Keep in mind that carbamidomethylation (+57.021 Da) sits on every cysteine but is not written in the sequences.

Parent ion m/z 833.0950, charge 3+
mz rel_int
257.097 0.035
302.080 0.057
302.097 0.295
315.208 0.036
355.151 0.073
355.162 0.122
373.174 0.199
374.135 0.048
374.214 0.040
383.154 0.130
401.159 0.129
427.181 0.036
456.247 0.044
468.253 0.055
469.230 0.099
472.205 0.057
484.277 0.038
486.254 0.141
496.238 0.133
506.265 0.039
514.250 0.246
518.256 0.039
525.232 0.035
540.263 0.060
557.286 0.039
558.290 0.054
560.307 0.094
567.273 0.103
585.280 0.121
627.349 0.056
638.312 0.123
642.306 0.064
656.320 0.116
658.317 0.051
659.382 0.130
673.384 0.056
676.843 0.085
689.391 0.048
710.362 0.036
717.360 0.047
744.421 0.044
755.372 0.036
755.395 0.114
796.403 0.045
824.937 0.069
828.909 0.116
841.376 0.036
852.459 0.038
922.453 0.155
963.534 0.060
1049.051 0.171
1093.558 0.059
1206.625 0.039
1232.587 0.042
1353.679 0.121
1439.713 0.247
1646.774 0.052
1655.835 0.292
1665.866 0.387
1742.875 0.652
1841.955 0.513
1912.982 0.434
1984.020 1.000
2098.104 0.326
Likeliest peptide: EGDVIAAVSPTGHVSDFGVVSVAQR 0.90
Formula: C108H173N31O37; Theoretical neutral mass: 2496.2609 Da; Matched intensity: 62%; Backbone bonds with an ion: 10 of 24; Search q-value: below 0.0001; From protein: PDZ/DHR/GLGF domain protein (Amuc_0175, B2ULX5); Protein positions: 141-165; Taxon: Akkermansia muciniphila; Order taken from the database: E1-D3, P10-V19, S21-V22, A23-R25
Assignments: 302.097 b3, 374.214 y3, 383.154 b4-H2O, 401.159 b4, 486.254 a5, 496.238 b5-H2O, 514.250 b5, 560.307 y5, 567.273 b6-H2O, 585.280 b6, 638.312 b7-H2O, 656.320 b7, 659.382 y6, 755.395 b8, 1049.051 y21++, 1439.713 y14-H2O, 1655.835 y16, 1742.875 y17, 1841.955 y18, 1912.982 y19, 1984.020 y20

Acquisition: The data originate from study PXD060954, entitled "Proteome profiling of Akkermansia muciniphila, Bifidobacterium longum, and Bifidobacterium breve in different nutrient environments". Biological source: Akkermansia muciniphila ATCC BAA-835. The study asks how glycans shape growth and protein expression of Akkermansia muciniphila, Bifidobacterium breve and Bifidobacterium longum in monoculture and pairwise co-culture. Cultures were grown anaerobically for 24 h in BHI base medium alone or with glucose + N-acetylglucosamine, mucin or arabinoxylan, with three biological replicates each, and analysed by label-free proteomics. Proteolysis was carried out with trypsin. Spectra from timsTOF Pro.